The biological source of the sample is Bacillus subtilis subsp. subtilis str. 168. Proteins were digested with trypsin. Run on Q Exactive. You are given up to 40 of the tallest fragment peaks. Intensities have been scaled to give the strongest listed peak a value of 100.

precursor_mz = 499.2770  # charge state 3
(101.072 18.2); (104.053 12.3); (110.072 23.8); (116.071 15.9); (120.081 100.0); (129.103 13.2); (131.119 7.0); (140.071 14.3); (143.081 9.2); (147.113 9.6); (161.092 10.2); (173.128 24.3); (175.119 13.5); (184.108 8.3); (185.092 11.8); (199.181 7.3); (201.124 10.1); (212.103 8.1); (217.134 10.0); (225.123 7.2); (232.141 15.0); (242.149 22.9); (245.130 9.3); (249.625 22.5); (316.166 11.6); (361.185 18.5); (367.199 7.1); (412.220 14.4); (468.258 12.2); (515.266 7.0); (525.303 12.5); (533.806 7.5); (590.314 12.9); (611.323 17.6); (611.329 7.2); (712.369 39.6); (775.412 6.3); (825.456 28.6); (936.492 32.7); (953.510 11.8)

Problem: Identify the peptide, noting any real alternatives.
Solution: QTSIIQLTIHEGR (0.99)

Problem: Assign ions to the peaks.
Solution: 101.072 a(1); 110.072 imm H; 173.128 SI-CO internal; 175.119 y(1); 201.124 SI internal; 212.103 b(2)-H2O; 232.141 y(2); 242.149 IQ internal; 249.625 y(4) 2+; 361.185 y(3); 412.220 b(4)-H2O; 468.258 y(8)-H2O 2+; 525.303 b(5)-H2O; 533.806 y(9) 2+; 611.323 y(5); 712.369 y(6); 825.456 y(7); 936.492 y(8)-NH3; 953.510 y(8)

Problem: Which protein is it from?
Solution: Ribosomal large subunit pseudouridine synthase B (rluB, P35159), residues 174 to 186.

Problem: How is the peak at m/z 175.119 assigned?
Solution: It is y(1) at m/z 175.119: the last residue (R), charge 1+.

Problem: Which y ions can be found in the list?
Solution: y1, y2, y3, y4, y5, y6, y7, y8 and y9.

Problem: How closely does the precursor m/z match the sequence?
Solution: Calc. m/z 499.2791, error -4.2 ppm.